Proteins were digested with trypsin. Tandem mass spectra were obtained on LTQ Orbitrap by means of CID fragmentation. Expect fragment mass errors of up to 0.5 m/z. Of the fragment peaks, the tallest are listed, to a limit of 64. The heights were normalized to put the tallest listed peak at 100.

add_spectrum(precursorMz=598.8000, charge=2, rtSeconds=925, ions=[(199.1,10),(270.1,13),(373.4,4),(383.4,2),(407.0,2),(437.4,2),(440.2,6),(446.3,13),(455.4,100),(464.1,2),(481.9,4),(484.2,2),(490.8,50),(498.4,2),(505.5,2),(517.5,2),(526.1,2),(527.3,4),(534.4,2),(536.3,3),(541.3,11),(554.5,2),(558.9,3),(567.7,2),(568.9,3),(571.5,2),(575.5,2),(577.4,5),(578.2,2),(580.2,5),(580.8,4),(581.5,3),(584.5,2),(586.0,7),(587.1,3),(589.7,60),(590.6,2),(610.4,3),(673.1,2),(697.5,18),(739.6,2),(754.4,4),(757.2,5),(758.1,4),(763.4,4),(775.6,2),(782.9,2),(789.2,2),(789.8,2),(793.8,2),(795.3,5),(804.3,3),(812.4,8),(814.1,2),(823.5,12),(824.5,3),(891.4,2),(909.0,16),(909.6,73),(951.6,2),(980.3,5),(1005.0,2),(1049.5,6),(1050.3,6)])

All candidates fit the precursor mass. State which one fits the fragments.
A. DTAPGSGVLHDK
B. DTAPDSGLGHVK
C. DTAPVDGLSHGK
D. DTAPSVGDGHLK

B, namely DTAPDSGLGHVK. The b and y ions that match come to 10 for A, 17 for B, 10 for C and 11 for D.

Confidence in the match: 0.99
Matched peaks: b2-H2O at 199.1; b3-H2O at 270.1; y3 at 383.4; y4 at 440.2; y9-H2O²⁺ at 446.3; y9²⁺ at 455.4; y10²⁺ at 490.8; y5-NH3 at 536.3; y11²⁺ at 541.3; precursor-H2O²⁺ at 589.7; y6 at 610.4; y7 at 697.5; b8 at 757.2; y8-NH3 at 795.3; y8 at 812.4; y9-H2O at 891.4; y9 at 909.6